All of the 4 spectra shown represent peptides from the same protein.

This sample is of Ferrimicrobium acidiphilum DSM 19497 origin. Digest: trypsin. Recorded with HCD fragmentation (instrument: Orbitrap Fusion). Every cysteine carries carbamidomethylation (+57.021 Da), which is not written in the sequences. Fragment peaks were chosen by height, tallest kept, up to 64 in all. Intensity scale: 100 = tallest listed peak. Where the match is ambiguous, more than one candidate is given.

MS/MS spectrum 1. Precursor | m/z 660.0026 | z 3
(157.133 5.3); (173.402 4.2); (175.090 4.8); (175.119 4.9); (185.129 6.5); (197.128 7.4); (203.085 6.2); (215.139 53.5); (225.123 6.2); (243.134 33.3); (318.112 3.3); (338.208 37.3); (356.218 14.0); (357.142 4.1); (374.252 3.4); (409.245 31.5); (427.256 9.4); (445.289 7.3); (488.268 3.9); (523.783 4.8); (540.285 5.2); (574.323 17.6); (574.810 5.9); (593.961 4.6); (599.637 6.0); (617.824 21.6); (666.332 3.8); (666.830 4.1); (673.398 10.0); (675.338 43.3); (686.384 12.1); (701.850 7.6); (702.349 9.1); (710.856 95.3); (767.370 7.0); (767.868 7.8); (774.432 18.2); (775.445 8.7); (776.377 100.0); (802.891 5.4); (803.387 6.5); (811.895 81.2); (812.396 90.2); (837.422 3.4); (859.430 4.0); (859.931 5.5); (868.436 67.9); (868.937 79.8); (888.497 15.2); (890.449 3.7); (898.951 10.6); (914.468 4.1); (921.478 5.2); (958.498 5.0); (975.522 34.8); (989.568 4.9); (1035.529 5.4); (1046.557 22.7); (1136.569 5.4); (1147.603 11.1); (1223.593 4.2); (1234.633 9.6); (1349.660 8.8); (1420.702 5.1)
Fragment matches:
mz,ion
175.12,y1 +R
374.25,y3 +AK
445.29,y4 +A
673.40,y6 +VE
888.50,y8 +NT
975.52,y9 +S
488.27,y9(2+)
1046.56,y10 +A
523.78,y10(2+)
1147.60,y11 +T
1234.63,y12 +S
617.82,y12(2+)
1349.66,y13 +D
675.34,y13(2+)
1420.70,y14 +A
710.86,y14(2+)
776.38,y15(2+) +M
811.90,y16(2+) +A
868.44,y17(2+) +L
243.13,b2 +EI
356.22,b3 +L
427.26,b4 +A
958.50,y9-17
666.33,y13-18(2+)
666.83,y13-17(2+)
701.85,y14-18(2+)
702.35,y14-17(2+)
767.37,y15-18(2+)
767.87,y15-17(2+)
802.89,y16-18(2+)
803.39,y16-17(2+)
859.43,y17-18(2+)
859.93,y17-17(2+)
225.12,b2-18
338.21,b3-18
409.25,b4-18
540.29,b5-18
215.14,a2
157.13,internal LA-28
175.09,internal AM-28
185.13,internal LA
203.09,internal AM
318.11,internal MAD
812.40,y16(2+) iso1
868.94,y17(2+) iso1
Proposed sequence: EILAMADSTASNTVEAAKR 0.99

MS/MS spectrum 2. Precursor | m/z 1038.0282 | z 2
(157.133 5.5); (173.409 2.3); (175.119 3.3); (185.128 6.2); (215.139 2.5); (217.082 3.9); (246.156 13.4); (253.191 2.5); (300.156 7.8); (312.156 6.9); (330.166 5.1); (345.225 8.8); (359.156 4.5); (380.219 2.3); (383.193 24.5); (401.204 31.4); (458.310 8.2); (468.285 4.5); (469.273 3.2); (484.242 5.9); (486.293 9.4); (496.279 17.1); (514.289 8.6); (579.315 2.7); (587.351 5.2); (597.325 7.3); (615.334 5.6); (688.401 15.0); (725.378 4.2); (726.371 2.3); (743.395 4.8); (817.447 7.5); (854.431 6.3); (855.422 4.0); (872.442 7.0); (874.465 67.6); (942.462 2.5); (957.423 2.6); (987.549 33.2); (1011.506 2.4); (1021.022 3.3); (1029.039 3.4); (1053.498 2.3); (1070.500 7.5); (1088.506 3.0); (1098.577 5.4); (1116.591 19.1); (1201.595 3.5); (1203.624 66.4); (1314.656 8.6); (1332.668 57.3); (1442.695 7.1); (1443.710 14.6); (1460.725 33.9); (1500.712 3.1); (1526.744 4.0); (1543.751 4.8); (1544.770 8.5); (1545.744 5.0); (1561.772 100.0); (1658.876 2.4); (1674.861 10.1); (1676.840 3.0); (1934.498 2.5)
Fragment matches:
mz,ion
175.12,y1 +R
246.16,y2 +A
345.23,y3 +V
458.31,y4 +L
587.35,y5 +E
688.40,y6 +T
817.45,y7 +E
874.47,y8 +G
987.55,y9 +L
1116.59,y10 +E
1203.62,y11 +S
1332.67,y12 +E
1460.73,y13 +Q
1561.77,y14 +T
1674.86,y15 +I
185.13,b2 +AL
300.16,b3 +D
401.20,b4 +T
514.29,b5 +I
615.33,b6 +T
743.40,b7 +Q
872.44,b8 +E
1088.51,b10 +SE
1201.60,b11 +L
1098.58,y10-18
1314.66,y12-18
1443.71,y13-17
1543.75,y14-18
383.19,b4-18
496.28,b5-18
597.33,b6-18
725.38,b7-18
726.37,b7-17
854.43,b8-18
1070.50,b10-18
157.13,a2
486.29,a5
215.14,internal TI
217.08,internal DT
312.16,internal LDT-18
330.17,internal LDT
359.16,internal TQE
Proposed sequence: ALDTITQESELGETELVAR 0.99

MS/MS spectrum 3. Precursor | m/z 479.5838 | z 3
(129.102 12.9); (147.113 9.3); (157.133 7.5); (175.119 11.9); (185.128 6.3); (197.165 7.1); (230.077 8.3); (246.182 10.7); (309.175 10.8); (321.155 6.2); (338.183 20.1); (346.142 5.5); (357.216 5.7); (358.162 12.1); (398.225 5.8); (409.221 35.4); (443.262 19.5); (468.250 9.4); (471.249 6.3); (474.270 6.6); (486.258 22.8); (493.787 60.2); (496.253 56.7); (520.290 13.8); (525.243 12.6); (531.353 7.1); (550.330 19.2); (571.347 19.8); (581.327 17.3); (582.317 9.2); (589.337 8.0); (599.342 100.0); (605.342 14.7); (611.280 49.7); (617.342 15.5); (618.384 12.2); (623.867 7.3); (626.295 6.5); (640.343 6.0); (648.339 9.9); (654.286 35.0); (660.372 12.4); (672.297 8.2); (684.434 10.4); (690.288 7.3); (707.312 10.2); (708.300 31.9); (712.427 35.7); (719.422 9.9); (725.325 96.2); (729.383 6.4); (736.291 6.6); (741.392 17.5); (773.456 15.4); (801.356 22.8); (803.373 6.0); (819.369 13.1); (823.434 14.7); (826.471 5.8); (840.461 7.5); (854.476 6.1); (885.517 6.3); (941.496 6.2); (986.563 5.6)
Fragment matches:
mz,ion
175.12,y1 +R
338.18,y2 +Y
409.22,y3 +A
496.25,y4 +S
611.28,y5 +D
725.33,y6 +N
357.22,b3 +KLD
486.26,b4 +E
599.34,b5 +L
712.43,b6 +I
826.47,b7 +N
941.50,b8 +D
471.25,b8(2+)
321.16,y2-17
707.31,y6-18
708.30,y6-17
468.25,b4-18
581.33,b5-18
582.32,b5-17
571.35,a5
684.43,a6
230.08,internal ND
358.16,internal LDE
Proposed sequence: KLDELINDSAYR 0.99
Looks chimeric with: EQREEFLTSIRPGEVK, 4+, precursor 480.26. Ions: y1 147.11, y2 246.18, b5 672.30, b6 819.37, y8 885.52, y9 986.56

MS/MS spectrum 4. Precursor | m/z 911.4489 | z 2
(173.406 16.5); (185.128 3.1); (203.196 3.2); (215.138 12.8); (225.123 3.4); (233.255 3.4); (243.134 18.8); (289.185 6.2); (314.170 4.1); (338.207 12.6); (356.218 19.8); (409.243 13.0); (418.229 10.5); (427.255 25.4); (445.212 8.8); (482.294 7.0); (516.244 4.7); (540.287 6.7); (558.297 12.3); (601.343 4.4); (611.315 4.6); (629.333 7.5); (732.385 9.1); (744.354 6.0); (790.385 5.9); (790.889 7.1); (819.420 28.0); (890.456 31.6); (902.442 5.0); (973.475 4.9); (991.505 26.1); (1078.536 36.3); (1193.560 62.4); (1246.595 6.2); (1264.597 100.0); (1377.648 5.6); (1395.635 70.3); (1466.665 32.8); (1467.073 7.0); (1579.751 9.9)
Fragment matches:
mz,ion
289.19,y3 +AAK
418.23,y4 +E
732.39,y7 +NTV
819.42,y8 +S
890.46,y9 +A
991.51,y10 +T
1078.54,y11 +S
1193.56,y12 +D
1264.60,y13 +A
1395.64,y14 +M
1466.67,y15 +A
1579.75,y16 +L
790.39,y16(2+)
243.13,b2 +EI
356.22,b3 +L
427.26,b4 +A
558.30,b5 +M
629.33,b6 +A
744.35,b7 +D
1246.60,y13-18
225.12,b2-18
338.21,b3-18
409.24,b4-18
540.29,b5-18
611.32,b6-18
215.14,a2
902.44,precursor-18(2+)
185.13,internal LA
790.89,y16(2+) iso1
Proposed sequence: EILAMADSTASNTVEAAK 0.99

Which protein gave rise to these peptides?
Cell wall synthesis protein Wag31 (FEAC_18950, A0A0D8FTG4).

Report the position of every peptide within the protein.
EILAMADSTASNTVEAAK (150-167), EILAMADSTASNTVEAAKR (150-168), ALDTITQESELGETELVAR (629-647), KLDELINDSAYR (658-669).

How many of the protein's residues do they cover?
Coverage by residue: 50 of 735 (7%).